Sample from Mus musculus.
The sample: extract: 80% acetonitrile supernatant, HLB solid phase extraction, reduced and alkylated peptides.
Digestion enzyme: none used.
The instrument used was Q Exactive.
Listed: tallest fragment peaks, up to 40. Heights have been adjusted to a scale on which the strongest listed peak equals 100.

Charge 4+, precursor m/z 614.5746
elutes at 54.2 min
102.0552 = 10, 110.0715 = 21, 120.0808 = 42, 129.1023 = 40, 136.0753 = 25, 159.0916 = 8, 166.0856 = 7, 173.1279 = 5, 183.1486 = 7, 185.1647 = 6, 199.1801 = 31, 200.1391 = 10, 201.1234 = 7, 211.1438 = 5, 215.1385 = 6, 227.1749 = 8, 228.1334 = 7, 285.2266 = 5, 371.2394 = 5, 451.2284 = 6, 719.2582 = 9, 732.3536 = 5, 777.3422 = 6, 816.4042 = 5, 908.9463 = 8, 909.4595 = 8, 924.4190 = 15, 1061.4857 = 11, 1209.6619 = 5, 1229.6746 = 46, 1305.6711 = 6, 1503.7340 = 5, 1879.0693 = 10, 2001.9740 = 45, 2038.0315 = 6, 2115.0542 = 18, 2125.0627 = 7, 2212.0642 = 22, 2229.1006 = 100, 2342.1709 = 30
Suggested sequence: LINLGQGKETLNLHFNPRFDE
ID confidence: probable
Theoretical neutral mass: 2454.2656 Da | Cleavages seen: 9 of 20 | From protein: Galectin-2 (Lgals2, Q9CQW5) | Location: 32-52 | Species: Mus musculus
Annotation: 2229.1006 = y19 | 2001.9740 = y17 | 120.0808 = immonium F | 199.1801 = a2 | 2342.1709 = y20 | 2212.0642 = y19-NH3 | 110.0715 = immonium H | 2115.0542 = y18 | 924.4190 = y7 | 1061.4857 = y8 | 102.0552 = immonium E | 200.1391 = IN-CO internal | 908.9463 = y15++ | 227.1749 = b2 | 228.1334 = IN internal | 215.1385 = TL internal | 777.3422 = y6 | 816.4042 = y13++